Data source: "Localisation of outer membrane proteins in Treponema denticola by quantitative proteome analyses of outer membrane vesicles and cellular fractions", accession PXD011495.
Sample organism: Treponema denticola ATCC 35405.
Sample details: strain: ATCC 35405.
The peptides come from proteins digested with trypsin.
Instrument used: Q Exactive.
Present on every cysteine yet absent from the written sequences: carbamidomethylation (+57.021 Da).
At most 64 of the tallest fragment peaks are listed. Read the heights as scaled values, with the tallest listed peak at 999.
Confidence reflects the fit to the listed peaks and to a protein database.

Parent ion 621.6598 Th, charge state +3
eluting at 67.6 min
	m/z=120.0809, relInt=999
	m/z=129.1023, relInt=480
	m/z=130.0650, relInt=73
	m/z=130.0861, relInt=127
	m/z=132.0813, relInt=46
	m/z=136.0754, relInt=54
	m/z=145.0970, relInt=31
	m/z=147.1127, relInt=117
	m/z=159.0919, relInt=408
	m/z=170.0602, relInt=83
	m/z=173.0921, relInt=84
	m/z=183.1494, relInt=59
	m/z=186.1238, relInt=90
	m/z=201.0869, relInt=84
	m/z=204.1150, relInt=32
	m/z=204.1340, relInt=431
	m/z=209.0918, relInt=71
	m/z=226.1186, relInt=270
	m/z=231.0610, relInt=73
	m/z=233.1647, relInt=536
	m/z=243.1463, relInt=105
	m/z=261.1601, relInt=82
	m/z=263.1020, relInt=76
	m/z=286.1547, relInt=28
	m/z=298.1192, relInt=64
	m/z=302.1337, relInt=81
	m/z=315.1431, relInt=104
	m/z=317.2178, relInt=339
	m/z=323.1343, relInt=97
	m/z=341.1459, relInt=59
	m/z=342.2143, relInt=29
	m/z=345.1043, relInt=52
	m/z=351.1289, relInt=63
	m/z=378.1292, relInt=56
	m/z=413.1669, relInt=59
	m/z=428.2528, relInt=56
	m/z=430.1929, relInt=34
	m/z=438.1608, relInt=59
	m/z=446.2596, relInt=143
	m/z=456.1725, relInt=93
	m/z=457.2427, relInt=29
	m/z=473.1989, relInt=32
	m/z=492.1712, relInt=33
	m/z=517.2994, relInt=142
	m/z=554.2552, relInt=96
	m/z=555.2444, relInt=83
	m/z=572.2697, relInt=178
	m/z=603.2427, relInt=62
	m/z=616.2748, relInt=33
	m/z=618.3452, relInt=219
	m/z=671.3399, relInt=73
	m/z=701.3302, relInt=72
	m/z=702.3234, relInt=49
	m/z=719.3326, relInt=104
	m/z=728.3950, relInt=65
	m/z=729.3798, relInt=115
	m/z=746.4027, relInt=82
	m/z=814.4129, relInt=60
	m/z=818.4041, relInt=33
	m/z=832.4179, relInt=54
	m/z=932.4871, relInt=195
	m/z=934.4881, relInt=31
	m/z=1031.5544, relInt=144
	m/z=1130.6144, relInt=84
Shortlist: {"IFDDNKVVWQTAELGK": 0.99}
Formula: C85H131N21O26; Calculated mass: 1861.9574 Da; Error: +0.1 ppm; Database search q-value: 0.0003; Protein: M18 family aminopeptidase (TDE_2589, Q73K28); Position in protein: 399-414; Species: Treponema denticola; Neutral mass: 1861.958 Da; Stretches of unproven order: I1-F2, D3-K6
Identified fragments:
120.0809	imm F
129.1023	y1-H2O+
130.0861	y1-NH3+
145.0970	internal TA-CO
147.1127	y1+
159.0919	imm W
173.0921	internal TA
186.1238	y2-H2O+
201.0869	internal AE
204.1340	y2+
231.0610	internal DD
233.1647	a2+
243.1463	b2-H2O+
261.1601	b2+
263.1020	internal FD
286.1547	internal VW
302.1337	internal TAE
315.1431	internal WQ
317.2178	y3+
342.2143	internal NKV
345.1043	internal DDN
378.1292	internal FDD
428.2528	y4-H2O+
430.1929	internal QTAE
446.2596	y4+
457.2427	b8-H2O++
473.1989	b4-H2O+
492.1712	internal FDDN
517.2994	y5+
618.3452	y6+
728.3950	y7-H2O+
729.3798	y7-NH3+
746.4027	y7+
814.4129	b7-H2O+
832.4179	b7+
932.4871	y8+
1031.5544	y9+
1130.6144	y10+